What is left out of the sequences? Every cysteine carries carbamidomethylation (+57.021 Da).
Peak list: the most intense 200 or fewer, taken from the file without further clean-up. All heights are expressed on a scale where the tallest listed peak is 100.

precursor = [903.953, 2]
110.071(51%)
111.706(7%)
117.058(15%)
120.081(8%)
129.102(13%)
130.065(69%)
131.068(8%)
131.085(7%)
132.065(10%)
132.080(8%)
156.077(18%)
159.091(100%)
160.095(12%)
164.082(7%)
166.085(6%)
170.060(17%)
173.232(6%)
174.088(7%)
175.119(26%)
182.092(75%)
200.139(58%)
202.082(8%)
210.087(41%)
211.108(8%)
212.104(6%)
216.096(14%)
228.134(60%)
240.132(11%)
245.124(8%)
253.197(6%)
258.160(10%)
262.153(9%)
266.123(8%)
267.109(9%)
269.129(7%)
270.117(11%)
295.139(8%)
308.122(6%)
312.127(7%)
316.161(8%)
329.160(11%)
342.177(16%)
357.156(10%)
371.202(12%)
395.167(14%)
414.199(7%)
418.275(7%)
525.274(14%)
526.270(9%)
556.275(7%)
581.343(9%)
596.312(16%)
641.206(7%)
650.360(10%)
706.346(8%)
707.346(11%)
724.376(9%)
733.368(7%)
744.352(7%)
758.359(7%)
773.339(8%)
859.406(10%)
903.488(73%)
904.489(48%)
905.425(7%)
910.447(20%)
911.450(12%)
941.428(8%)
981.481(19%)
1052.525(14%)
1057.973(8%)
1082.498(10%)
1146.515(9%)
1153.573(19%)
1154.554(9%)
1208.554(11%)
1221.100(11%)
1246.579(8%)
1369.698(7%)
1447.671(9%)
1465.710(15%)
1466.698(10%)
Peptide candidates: {"NINPSQTAAWQALQQH": 0.99}
Modifications: none; Intensity explained: 43%; Cleavages seen: 11 of 15; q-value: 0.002; Cleavage: one end was not made by the enzyme
What each peak is:
y1 156.08
y4 525.27
y5 596.31
y6 724.38
y7 910.45
y8 981.48
y9 1052.53
y10 1153.57
y13 1465.71
y13^2+ 733.37
b2 228.13
b3 342.18
b5 526.27
y2-H2O 266.12
y2-NH3 267.11
y3-NH3 395.17
y6-NH3 707.35
b2-NH3 211.11
a2 200.14
int NP 212.10
int SQ 216.10
int AAW 329.16
int PSQT 414.20
int PSQTAA 556.28
imm. H 110.07
imm. W 159.09
imm. W 13C 160.10
y7 13C 911.45

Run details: The proteins were cleaved with trypsin. The spectra come from Q Exactive, and fragmentation was by HCD.